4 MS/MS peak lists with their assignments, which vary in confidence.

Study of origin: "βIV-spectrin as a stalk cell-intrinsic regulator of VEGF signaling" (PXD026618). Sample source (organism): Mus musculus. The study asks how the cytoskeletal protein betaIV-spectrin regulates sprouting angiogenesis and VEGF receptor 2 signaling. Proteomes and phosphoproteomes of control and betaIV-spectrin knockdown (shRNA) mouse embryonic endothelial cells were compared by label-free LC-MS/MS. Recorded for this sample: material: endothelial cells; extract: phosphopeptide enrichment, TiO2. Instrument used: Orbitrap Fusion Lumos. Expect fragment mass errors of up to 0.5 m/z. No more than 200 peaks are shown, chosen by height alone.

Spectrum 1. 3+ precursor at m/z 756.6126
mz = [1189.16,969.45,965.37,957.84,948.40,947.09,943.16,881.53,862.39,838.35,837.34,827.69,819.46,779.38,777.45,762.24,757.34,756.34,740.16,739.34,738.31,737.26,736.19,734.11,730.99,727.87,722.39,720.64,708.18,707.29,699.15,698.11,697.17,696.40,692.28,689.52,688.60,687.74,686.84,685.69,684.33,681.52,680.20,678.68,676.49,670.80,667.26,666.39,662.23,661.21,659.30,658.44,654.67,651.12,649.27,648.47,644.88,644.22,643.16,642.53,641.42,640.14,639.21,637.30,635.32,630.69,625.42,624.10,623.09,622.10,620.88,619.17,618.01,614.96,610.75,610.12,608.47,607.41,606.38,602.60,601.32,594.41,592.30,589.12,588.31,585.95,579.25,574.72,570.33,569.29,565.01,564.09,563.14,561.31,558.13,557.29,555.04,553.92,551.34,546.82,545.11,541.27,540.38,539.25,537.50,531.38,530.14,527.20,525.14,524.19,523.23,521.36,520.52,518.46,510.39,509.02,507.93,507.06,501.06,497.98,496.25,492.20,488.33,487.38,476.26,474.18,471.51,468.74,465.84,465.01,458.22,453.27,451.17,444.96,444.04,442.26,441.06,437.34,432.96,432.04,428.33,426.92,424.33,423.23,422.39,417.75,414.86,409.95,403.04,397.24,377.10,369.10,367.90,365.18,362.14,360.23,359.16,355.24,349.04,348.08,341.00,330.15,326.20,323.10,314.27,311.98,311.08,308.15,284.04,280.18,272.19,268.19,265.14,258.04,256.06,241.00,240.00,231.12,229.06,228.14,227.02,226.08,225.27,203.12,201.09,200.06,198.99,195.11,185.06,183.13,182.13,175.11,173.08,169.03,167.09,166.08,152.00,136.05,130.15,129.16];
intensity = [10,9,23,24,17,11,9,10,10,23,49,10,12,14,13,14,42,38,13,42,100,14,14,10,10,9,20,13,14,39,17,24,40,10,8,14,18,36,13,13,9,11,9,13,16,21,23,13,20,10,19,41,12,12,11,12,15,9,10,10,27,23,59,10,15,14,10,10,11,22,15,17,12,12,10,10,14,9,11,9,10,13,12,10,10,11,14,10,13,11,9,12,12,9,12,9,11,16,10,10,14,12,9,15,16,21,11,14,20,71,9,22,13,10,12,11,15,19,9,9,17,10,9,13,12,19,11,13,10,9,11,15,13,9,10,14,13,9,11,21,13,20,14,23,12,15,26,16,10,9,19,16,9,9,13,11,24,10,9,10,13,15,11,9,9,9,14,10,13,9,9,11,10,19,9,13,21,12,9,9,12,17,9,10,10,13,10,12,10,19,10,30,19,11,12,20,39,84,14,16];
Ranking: no peptide assigned

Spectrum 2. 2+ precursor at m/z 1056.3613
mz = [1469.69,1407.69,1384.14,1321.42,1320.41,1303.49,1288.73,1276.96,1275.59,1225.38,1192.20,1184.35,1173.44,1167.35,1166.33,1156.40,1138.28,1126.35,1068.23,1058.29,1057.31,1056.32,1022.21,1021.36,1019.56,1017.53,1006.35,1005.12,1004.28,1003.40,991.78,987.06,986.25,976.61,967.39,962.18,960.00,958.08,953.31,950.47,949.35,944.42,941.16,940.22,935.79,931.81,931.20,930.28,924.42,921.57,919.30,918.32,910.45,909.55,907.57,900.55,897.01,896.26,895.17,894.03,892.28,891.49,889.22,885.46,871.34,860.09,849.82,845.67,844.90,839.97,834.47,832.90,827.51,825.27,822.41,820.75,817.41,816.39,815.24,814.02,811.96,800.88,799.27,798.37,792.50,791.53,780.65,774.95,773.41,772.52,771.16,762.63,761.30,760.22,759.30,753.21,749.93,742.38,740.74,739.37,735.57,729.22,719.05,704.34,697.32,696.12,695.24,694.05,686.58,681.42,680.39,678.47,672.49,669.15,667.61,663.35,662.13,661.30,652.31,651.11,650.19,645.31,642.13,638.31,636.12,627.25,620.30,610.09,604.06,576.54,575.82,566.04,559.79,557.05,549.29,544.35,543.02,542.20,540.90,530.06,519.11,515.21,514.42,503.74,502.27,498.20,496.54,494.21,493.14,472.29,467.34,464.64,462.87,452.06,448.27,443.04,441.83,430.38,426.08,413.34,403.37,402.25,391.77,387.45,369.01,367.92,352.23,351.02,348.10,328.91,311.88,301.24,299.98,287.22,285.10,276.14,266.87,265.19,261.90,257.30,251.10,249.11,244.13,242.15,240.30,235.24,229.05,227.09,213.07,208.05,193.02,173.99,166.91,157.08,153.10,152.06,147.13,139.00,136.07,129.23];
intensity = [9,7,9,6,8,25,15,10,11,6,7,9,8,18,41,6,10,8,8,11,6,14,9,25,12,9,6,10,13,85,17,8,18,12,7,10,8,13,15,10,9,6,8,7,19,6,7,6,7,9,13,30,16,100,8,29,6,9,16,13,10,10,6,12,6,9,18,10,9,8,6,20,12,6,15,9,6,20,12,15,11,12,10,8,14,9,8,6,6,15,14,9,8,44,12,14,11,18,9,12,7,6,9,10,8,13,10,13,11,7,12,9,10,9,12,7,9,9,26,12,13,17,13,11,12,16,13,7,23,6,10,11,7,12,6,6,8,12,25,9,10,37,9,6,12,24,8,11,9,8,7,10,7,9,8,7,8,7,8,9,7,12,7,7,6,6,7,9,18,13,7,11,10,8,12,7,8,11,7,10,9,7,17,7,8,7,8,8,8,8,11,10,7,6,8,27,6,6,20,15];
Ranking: {"RQQYS[Phospho]DQDYHS[Phospho]S[Phospho]TEK": "uncertain, 50%", "RQQYS[Phospho]DQDYHSS[Phospho]T[Phospho]EK": "outside chance, 25%", "RQQYS[Phospho]DQDYHS[Phospho]ST[Phospho]EK": "outside chance, 15%"}
Same sequence; the site is what is uncertain.
Protein's organism: Mus musculus
Peaks accounted for for the leading candidate: {"147.13": "y1", "276.14": "y2", "544.35": "y4", "1126.35": "y8", "285.10": "b2", "413.34": "b3", "986.25": "b7", "1156.40": "y9-H3PO4", "645.31": "b5-H3PO4", "760.22": "b6-H3PO4", "1003.40": "b8-H3PO4", "1166.33": "b9-H3PO4", "1303.49": "b10-H3PO4", "257.30": "a2", "129.23": "a1 or y1-H2O", "136.07": "Y immonium", "761.30": "b6-H3PO4 M+1", "987.06": "b7 M+1", "1004.28": "b8-H3PO4 M+1", "1167.35": "b9-H3PO4 M+1"}

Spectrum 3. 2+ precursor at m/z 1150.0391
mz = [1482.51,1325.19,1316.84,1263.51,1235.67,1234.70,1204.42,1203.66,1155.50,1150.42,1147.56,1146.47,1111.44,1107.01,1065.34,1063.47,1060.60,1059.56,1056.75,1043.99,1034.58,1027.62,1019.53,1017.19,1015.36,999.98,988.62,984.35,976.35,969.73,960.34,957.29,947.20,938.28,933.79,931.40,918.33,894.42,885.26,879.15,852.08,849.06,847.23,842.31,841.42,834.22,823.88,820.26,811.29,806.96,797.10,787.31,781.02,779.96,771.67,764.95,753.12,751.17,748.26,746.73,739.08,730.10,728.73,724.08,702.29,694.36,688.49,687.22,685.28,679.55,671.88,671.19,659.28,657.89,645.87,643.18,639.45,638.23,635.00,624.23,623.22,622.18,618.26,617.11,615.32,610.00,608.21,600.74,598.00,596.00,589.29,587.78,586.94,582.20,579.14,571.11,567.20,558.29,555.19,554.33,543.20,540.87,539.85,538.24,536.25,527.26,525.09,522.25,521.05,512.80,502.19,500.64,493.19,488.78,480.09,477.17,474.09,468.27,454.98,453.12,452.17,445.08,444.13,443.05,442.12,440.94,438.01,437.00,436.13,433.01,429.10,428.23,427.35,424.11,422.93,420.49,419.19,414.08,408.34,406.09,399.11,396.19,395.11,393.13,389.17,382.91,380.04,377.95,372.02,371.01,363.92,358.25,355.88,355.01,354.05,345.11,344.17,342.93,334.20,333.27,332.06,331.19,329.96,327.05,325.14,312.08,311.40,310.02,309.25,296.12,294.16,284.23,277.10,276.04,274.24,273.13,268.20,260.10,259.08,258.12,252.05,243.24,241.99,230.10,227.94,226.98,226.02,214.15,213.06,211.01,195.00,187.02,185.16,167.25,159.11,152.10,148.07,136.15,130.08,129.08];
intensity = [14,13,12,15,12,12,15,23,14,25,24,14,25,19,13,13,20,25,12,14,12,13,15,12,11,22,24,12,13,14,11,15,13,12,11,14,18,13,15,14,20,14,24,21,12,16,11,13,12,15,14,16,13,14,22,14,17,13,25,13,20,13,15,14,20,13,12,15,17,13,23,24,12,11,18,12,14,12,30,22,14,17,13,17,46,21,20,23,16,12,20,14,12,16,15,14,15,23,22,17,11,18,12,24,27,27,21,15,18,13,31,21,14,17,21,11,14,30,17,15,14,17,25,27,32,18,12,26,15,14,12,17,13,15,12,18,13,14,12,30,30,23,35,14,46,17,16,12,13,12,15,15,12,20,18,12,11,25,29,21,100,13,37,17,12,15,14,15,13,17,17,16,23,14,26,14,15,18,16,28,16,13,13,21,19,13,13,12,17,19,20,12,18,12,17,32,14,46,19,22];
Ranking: {"LNS[Phospho]GSLSEDLGSAGGSGDIILEK": "uncertain, 45%", "LNSGS[Phospho]LSEDLGSAGGSGDIILEK": "outside chance, 30%", "LNSGSLS[Phospho]EDLGSAGGSGDIILEK": "outside chance, 20%"}
Same sequence; the site is what is uncertain.
Protein's organism: Mus musculus
Peaks accounted for for the leading candidate: {"276.04": "y2", "389.17": "y3", "502.19": "y4", "615.32": "y5", "787.31": "y7", "931.40": "y9", "1059.56": "y11", "1146.47": "y12", "1203.66": "y13", "395.11": "b3", "452.17": "b4", "129.08": "y1-H2O", "258.12": "y2-H2O", "211.01": "b2-NH3", "354.05": "b4-H3PO4", "554.33": "b6-H3PO4", "885.26": "b9-H3PO4", "424.11": "a4", "624.23": "a6", "1060.60": "y11 M+1"}

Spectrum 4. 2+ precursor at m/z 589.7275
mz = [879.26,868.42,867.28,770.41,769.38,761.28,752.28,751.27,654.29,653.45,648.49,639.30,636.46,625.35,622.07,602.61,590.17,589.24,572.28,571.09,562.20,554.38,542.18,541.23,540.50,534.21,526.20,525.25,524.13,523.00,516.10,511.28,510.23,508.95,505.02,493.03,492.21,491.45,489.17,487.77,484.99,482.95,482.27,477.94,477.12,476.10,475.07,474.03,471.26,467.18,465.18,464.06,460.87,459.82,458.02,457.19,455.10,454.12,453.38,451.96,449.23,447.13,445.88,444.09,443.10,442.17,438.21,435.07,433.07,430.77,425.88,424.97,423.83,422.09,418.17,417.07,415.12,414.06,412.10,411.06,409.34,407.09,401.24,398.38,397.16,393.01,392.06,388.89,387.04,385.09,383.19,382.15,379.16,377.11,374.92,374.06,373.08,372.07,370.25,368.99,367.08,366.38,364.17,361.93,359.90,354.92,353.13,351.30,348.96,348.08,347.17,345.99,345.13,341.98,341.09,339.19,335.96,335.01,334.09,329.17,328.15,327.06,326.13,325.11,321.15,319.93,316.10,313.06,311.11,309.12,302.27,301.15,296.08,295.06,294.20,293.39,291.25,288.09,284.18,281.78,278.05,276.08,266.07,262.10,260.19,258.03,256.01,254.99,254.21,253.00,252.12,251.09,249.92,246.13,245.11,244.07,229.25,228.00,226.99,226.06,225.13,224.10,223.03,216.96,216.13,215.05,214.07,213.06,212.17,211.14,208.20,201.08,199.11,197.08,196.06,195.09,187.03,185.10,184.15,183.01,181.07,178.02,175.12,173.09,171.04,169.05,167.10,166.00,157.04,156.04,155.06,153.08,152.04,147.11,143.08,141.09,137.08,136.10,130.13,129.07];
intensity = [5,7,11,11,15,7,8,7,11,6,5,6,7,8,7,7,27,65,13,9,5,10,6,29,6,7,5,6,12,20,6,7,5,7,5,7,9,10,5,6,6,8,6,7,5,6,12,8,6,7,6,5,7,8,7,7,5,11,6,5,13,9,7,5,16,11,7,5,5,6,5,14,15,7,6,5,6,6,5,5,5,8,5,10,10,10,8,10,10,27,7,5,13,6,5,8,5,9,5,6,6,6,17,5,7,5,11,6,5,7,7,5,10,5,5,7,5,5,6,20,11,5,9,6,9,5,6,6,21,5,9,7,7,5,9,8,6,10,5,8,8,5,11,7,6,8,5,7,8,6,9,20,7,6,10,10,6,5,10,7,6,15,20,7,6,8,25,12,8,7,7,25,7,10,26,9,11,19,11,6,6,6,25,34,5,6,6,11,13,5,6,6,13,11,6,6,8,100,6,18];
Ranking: {"S[Phospho]SGDLSS[Phospho]PIR": "favoured, 70%", "SS[Phospho]GDLSS[Phospho]PIR": "outside chance, 25%"}
Same sequence; the site is what is uncertain.
Protein's organism: Mus musculus
Peaks accounted for for the leading candidate: {"175.12": "y1", "288.09": "y2", "639.30": "y5", "752.28": "y6", "867.28": "y7", "654.29": "y6-H3PO4", "769.38": "y7-H3PO4", "214.07": "b3-H3PO4", "294.20": "b3-H2O", "329.17": "b4-H3PO4", "442.17": "b5-H3PO4", "226.99": "a2", "157.04": "b2-H3PO4 or y1-H2O", "868.42": "y7 M+1"}